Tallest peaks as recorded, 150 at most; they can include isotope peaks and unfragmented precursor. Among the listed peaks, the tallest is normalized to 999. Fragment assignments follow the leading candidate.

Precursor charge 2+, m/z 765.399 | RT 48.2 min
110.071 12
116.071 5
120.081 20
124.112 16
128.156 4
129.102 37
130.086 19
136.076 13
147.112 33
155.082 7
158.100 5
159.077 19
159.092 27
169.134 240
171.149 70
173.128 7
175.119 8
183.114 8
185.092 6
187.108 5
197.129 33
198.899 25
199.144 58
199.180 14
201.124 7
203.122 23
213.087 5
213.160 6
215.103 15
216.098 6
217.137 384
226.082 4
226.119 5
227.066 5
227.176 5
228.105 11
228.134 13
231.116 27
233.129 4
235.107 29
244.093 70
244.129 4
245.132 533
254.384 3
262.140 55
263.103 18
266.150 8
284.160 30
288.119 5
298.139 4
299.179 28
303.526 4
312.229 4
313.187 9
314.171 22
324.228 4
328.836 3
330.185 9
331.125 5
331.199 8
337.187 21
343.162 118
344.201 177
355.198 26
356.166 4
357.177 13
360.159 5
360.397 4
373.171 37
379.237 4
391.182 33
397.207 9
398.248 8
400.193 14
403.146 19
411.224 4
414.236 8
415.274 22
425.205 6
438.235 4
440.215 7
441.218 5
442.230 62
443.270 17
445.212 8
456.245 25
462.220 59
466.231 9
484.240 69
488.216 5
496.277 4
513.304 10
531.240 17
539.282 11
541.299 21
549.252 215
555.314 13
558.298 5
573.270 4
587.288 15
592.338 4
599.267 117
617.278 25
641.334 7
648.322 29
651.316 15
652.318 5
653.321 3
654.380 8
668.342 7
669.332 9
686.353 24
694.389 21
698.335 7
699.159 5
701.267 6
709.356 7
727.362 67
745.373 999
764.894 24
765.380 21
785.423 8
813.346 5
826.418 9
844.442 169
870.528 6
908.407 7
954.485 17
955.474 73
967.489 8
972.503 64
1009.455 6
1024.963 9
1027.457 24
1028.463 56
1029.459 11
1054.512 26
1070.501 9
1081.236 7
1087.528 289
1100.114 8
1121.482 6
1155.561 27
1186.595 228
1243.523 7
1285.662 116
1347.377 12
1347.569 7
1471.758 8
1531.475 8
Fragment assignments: 129.102 -> y1-H2O, 130.086 -> y1-NH3, 147.112 -> y1, 159.077 -> int. SA, 169.134 -> int. VP-CO, 171.149 -> int. VV-CO, 187.108 -> int. VS, 197.129 -> int. VP, 199.144 -> int. VV, 203.122 -> int. MV-CO, 215.103 -> int. VD, 216.098 -> int. DQ-CO, 217.137 -> a2, 228.134 -> int. QV, 231.116 -> int. MV, 244.093 -> int. DQ, 244.129 -> y2-H2O, 245.132 -> b2, 262.140 -> y2, 266.150 -> int. PVS-H2O, 284.160 -> int. PVS, 288.119 -> int. SAE, 314.171 -> int. VVD, 330.185 -> int. MVV, 343.162 -> int. VDQ, 344.201 -> b3, 355.198 -> int. PVSA, 373.171 -> y3-H2O, 391.182 -> y3, 403.146 -> int. SAED, 415.274 -> a4, 440.215 -> int. DQVP, 442.230 -> int. VVDQ, 443.270 -> b4, 445.212 -> int. MVVD, 462.220 -> y4, 484.240 -> int. PVSAE, 531.240 -> y5-H2O, 549.252 -> y5, 558.298 -> b5, 599.267 -> int. PVSAED, 648.322 -> y6, 668.342 -> b6-H2O, 669.332 -> b6-NH3, 686.353 -> b6, 727.362 -> y7-H2O, 745.373 -> y7, 785.423 -> b7, 844.442 -> y8, 954.485 -> y9-H2O, 955.474 -> y9-NH3, 972.503 -> y9, 1070.501 -> y10-NH3, 1087.528 -> y10, 1186.595 -> y11, 1285.662 -> y12
Best candidate: LMVVDQVPVSAEDK
Confidence: 99%
Not ruled out: nothing close
PTMs: none | Calculated monoisotopic mass: 1528.7807 Da | Intensity explained: 83% | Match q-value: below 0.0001 | Precursor neutral mass: 1528.783 Da

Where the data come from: The biological source of the sample is Schistosoma mansoni. Experimental condition: material: esophageal fragment; time: adult, 45 days after mouse infection. The peptides come from proteins digested with trypsin.